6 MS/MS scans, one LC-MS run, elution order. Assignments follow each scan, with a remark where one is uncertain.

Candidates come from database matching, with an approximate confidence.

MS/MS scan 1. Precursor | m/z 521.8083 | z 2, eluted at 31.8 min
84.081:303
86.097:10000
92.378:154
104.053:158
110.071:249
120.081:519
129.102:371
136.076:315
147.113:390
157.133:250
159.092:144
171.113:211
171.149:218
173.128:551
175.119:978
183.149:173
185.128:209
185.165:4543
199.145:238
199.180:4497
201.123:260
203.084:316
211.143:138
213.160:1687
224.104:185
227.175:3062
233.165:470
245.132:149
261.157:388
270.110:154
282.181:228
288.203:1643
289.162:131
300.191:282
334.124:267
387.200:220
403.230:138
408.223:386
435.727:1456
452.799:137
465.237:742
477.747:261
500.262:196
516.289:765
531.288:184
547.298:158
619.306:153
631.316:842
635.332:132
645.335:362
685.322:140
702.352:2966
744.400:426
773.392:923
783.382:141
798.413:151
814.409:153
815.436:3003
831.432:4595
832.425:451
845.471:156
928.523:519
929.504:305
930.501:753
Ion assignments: 175.119: y1 +R; 288.203: y2 +I; 403.230: y3 +D; 531.288: y4 +Q; 645.335: y5 +N; 702.352: y6 +G; 815.436: y7 +I; 408.223: y7++; 928.523: y8 +L; 227.175: b2 +IL; 685.322: y6-NH3; 798.413: y7-NH3; 199.180: a2; 171.113: internal IG; 86.097: Imm-L/I
Proposed sequence: ILIGNQDIR as its M+1 isotope - 99%

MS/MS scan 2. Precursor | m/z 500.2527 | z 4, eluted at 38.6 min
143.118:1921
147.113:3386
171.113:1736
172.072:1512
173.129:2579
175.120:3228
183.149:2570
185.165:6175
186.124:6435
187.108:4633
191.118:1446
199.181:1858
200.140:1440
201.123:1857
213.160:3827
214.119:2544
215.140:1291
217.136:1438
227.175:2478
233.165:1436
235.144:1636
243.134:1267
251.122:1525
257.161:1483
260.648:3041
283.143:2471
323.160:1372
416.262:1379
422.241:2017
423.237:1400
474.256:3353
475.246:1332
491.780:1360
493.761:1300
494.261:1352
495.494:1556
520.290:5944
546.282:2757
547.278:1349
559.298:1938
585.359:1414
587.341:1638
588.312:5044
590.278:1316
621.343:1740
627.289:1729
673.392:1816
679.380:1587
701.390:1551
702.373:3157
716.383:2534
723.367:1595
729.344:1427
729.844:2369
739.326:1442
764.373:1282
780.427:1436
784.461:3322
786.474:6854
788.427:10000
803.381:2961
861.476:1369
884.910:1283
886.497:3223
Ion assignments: none
Proposed sequence: not identified

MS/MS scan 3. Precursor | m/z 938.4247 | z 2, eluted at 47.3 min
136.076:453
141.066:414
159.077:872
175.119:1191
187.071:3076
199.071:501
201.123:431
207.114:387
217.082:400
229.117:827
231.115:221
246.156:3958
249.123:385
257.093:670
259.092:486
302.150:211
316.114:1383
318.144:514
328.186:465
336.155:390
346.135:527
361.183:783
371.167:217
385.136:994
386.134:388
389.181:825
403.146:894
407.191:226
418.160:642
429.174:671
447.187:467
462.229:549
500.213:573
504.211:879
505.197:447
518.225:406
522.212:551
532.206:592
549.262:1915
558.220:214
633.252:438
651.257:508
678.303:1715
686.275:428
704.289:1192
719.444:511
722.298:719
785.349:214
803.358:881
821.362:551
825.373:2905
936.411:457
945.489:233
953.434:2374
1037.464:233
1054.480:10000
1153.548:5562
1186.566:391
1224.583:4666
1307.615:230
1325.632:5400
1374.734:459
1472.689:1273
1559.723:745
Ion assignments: 175.119: y1 +R; 246.156: y2 +A; 361.183: y3 +D; 462.229: y4 +T; 549.262: y5 +S; 678.303: y6 +E; 825.373: y7 +F; 953.434: y8 +Q; 1054.480: y9 +T; 1153.548: y10 +V; 1224.583: y11 +A; 1325.632: y12 +T; 1472.689: y13 +F; 1559.723: y14 +S; 187.071: b2 +GE; 316.114: b3 +E; 403.146: b4 +S; 651.257: b6 +FT; 722.298: b7 +A; 821.362: b8 +V; 936.411: y8-NH3; 1307.615: y12-H2O; 385.136: b4-H2O; 532.206: b5-H2O; 633.252: b6-H2O; 704.289: b7-H2O; 803.358: b8-H2O; 159.077: a2; 199.071: internal ES-H2O; 201.123: internal VT; 217.082: internal ES; 231.115: internal FT-H2O; 249.123: internal FT; 259.092: internal EE; 318.144: internal SFT-H2O; 336.155: internal SFT; 407.191: internal SFTA
Proposed sequence: GEESFTAVTQFESTDAR as its M+1 isotope - 99%

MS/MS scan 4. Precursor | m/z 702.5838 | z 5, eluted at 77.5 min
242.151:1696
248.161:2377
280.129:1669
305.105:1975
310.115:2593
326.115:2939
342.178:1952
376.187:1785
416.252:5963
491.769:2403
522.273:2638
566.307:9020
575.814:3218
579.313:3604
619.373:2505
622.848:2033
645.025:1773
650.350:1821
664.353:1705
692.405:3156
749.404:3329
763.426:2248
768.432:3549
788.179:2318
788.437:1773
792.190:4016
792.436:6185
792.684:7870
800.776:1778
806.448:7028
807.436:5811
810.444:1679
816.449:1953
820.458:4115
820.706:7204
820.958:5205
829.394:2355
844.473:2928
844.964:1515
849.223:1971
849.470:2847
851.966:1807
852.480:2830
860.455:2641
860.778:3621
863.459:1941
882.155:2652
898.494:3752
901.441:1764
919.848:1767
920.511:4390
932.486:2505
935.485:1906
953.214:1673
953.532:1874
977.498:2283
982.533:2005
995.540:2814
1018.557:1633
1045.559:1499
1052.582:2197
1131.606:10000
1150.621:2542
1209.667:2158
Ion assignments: 248.161: y2 +TK; 416.252: y4 +PA; 579.313: y5 +Y; 692.405: y6 +I; 920.511: y8 +LD; 1131.606: y10 +PN; 566.307: y10++; 622.848: y11++ +L; 645.025: y16+++; 995.540: y17++ +G; 768.432: y20+++ +SIL; 806.448: y21+++ +N; 882.155: y23+++ +NI; 919.848: y24+++ +I; 342.178: b3 +NNI; 310.115: internal DGH
Proposed sequence: NNIDGHVININSILGHYIFKLPNLDIYPATK as its M+2 isotope - 90% or NNIDGHVININ[+0.9840]SILGHYIFKLPNLDIYPATK as its M+1 isotope - 5%
The extra dalton could be deamidation or an isotope peak.

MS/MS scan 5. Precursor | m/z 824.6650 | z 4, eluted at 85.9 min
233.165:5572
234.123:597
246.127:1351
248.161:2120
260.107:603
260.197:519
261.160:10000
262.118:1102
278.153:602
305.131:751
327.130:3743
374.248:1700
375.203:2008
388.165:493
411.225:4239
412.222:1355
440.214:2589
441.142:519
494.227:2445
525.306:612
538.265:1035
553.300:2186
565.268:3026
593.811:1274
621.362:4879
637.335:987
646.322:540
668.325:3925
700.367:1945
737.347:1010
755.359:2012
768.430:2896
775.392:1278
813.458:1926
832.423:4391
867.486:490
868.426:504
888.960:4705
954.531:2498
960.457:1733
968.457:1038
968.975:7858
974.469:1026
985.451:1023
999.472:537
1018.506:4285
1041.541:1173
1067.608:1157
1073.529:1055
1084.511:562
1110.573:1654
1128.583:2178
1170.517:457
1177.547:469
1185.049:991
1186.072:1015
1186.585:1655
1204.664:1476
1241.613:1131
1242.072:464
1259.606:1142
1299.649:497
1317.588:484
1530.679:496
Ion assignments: 248.161: y2 +TK; 411.225: y3 +Y; 621.362: y5 +PI; 768.430: y6 +F; 867.486: y7 +V; 954.531: y8 +S; 1067.608: y9 +L; 1204.664: y10 +H; 775.392: y13++ +C[+57.0215]NA; 832.423: y14++ +N; 888.960: y15++ +L; 968.975: y16++ +C[+57.0215]; 646.322: y16+++; 1018.506: y17++ +V; 1185.049: y20++ +DSM; 1241.613: y21++ +L; 974.469: y25+++; 261.160: b2 +LF; 374.248: b3 +I; 700.367: b6 +PND; 813.458: b7 +L; 1041.541: b9 +LD; 1128.583: b10 +S; 525.306: y9-H2O++; 960.457: y16-NH3++; 1110.573: b10-H2O; 233.165: a2; 260.107: internal VC[+57.0215]; 327.130: internal PND; 388.165: internal C[+57.0215]LN; 440.214: internal IPND; 553.300: internal PNDLL; 668.325: internal PNDLLD
Proposed sequence: LFIPNDLLDSMVC[+57.0215]LNC[+57.0215]NAHLSVFPIYTK as its M+1 isotope - 99%

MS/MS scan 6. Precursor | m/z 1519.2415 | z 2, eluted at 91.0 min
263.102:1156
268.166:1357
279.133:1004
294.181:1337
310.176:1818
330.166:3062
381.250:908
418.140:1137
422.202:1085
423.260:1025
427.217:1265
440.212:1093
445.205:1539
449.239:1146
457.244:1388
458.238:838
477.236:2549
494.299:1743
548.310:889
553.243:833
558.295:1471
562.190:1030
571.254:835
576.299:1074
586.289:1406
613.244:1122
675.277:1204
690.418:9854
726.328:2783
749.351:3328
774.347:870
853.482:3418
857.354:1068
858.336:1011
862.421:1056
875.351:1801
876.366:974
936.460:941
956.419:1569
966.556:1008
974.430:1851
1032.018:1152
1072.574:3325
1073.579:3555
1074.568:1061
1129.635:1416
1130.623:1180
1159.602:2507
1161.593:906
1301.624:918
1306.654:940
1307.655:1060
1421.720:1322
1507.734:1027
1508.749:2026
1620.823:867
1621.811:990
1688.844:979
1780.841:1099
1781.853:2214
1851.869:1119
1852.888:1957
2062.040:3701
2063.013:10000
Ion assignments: 294.181: y2 +FK; 457.244: y3 +Y; 586.289: y4 +E; 749.351: y5 +Y; 862.421: y6 +L; 1072.574: y8 +PL; 1159.602: y9 +S; 1306.654: y10 +F; 1421.720: y11 +N[+0.9840]; 1508.749: y12 +S; 1621.811: y13 +L; 1781.853: y14 +C[+57.0215]; 1852.888: y15 +A; 2063.013: y17 +PL; 1032.018: y17++; 875.351: b9; 974.430: b10 +V; 440.212: b5-H2O; 571.254: b6-H2O; 857.354: b9-H2O; 858.336: b9-NH3; 956.419: b10-H2O; 381.250: internal VPLA; 418.140: internal MGND; 1073.579: y8 13C; 1307.655: y10 13C
Proposed sequence: EALGSMGNDVPLAC[+57.0215]LSN[+0.9840]FSPLLYEYFK as its M+1 isotope - 85%

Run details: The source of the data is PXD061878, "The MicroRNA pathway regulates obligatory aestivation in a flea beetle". Organism(s): Psylliodes chrysocephalus. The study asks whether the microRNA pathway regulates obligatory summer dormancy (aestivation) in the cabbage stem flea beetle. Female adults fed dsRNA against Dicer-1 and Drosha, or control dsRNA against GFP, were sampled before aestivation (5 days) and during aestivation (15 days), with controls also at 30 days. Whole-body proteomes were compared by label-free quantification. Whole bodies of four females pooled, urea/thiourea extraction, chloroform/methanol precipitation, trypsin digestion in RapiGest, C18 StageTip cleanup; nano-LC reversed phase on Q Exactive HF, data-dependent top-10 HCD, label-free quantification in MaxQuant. Sample conditions: material: whole body, adult females (pool of 4). Proteins were digested with trypsin. Fragmentation by HCD.